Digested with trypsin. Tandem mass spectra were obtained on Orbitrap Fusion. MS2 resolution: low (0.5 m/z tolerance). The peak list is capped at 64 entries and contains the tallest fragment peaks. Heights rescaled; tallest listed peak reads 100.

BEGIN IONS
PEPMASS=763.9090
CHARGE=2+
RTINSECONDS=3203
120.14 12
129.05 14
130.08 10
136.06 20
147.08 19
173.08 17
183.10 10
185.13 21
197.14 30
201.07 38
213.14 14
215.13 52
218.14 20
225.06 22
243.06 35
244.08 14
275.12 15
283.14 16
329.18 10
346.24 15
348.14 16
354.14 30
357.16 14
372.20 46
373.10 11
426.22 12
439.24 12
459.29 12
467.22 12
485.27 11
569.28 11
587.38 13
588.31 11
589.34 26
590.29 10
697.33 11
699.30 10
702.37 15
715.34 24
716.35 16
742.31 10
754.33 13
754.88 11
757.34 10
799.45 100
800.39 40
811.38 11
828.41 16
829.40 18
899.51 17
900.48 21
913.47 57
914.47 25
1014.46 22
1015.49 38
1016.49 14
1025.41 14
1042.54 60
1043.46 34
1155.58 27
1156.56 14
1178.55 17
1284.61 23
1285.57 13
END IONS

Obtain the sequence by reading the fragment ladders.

From precursor m/z 763.9090 and charge 2+, the neutral mass comes to 1525.803 Da.

For the y series, read from the C-terminus and start from water plus a proton (19.018):
y1 147.08: +128.06 = K/Q
y2 218.14: +71.06 = A
y3 275.12: +56.98 = G
y? 589.34: +314.22 = a gap consistent with K/Q + W
y? 702.37: +113.03 = L/I
y? 799.45: +97.08 = P
y? 913.47: +114.02 = N
y? 1042.54: +129.07 = E
y? 1155.58: +113.04 = L/I
y? 1284.61: +129.03 = E
Remaining mass between the last y ion and MH+: 242.20 = a gap consistent with E + L/I, or K/Q + N

b ladder (N-terminus first), start = proton (1.007):
b2 243.06: +242.05 = a gap consistent with E + L/I, or K/Q + N
b3 372.20: +129.14 = E
b4 485.27: +113.07 = L/I
b? 1025.41: +540.14 = a stretch that the mass alone does not identify

From b 1025.41, y 589.34 and the neutral mass: 86.93 = S
From b 1025.41, y 275.12 and the neutral mass: 227.29 = a gap consistent with A + R, or K/Q + V, or L/I + N

Result: [gap 242.05]ELENPLS[gap 227.29]GA(K/Q), incomplete where a mass is shown. Mass does not tell L from I, so L stands for either.

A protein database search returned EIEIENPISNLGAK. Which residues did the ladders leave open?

242.05: EI, 242.127 by calculation
227.29: NL, 227.127 by calculation
The peptide's calculated mass is 1525.799 Da.

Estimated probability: 99%
Peak annotations: 129.05 (y(1)-H2O) | 147.08 (y(1)) | 201.07 (y(2)-NH3) | 215.13 (a(2)) | 218.14 (y(2)) | 225.06 (b(2)-H2O) | 243.06 (b(2)) | 275.12 (y(3)) | 354.14 (b(3)-H2O) | 372.20 (b(3)) | 373.10 (b(3) 13C) | 467.22 (b(4)-H2O) | 485.27 (b(4)) | 589.34 (y(6)) | 590.29 (y(6) 13C) | 702.37 (y(7)) | 754.88 (precursor-H2O++) | 799.45 (y(8)) | 800.39 (y(8) 13C) | 913.47 (y(9)) | 914.47 (y(9) 13C) | 1025.41 (b(9)) | 1042.54 (y(10)) | 1043.46 (y(10) 13C) | 1155.58 (y(11)) | 1156.56 (y(11) 13C) | 1284.61 (y(12)) | 1285.57 (y(12) 13C)